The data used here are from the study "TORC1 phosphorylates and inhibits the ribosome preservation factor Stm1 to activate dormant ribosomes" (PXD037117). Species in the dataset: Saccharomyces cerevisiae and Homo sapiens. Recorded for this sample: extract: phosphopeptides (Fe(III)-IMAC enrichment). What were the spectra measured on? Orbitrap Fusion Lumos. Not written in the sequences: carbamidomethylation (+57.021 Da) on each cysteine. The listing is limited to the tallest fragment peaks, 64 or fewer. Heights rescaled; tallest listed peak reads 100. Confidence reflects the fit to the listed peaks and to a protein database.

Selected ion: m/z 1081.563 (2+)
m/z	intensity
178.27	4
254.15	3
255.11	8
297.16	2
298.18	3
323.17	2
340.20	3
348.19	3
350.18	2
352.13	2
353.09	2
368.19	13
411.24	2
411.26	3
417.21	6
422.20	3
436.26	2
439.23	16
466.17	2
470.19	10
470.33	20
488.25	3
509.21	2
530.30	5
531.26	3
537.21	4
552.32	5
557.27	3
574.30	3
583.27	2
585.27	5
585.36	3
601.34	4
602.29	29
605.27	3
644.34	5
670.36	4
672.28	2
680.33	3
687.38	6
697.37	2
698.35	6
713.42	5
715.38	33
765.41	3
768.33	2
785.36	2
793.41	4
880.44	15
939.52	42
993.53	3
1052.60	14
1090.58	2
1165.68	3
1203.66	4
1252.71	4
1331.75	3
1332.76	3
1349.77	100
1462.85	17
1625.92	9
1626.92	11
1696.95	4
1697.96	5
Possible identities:
* ANS[Phospho]LAYLPSILPEQDPLLK - 99%
Molecular formula: C96H157N22O32P
Calculated mass: 2161.1072 Da
Cleavages seen: 12 of 18
Neutral mass: 2161.111 Da
Assignments:
178.27	4	unknown
254.15	3	unknown
255.11	8	b3-H3PO4+
297.16	2	unknown
298.18	3	int LPS
323.17	2	unknown
340.20	3	unknown
348.19	3	int LAY
350.18	2	unknown
352.13	2	int S[Phospho]LA
353.09	2	b3+
368.19	13	b4-H3PO4+
411.24	2	unknown
411.26	3	int LPSI
417.21	6	unknown
422.20	3	unknown
436.26	2	unknown
439.23	16	b5-H3PO4+
466.17	2	b4+
470.19	10	int PEQD
470.33	20	y4+
488.25	3	unknown
509.21	2	a5+
530.30	5	unknown
531.26	3	unknown
537.21	4	b5+
552.32	5	unknown
557.27	3	unknown
574.30	3	unknown
583.27	2	unknown
585.27	5	unknown
585.36	3	y5+
601.34	4	unknown
602.29	29	b6-H3PO4+
605.27	3	unknown
644.34	5	unknown
670.36	4	unknown
672.28	2	unknown
680.33	3	int PEQDPL
687.38	6	unknown
697.37	2	unknown
698.35	6	unknown
713.42	5	y6+
715.38	33	b7-H3PO4+
765.41	3	unknown
768.33	2	unknown
785.36	2	unknown
793.41	4	unknown
880.44	15	unknown
939.52	42	y8+
993.53	3	unknown
1052.60	14	y9+
1090.58	2	unknown
1165.68	3	y10+
1203.66	4	unknown
1252.71	4	y11+
1331.75	3	y12-H2O+
1332.76	3	y12-H2O+ 13C
1349.77	100	y12+
1462.85	17	y13+
1625.92	9	y14+
1626.92	11	y14+ 13C
1696.95	4	y15+
1697.96	5	y15+ 13C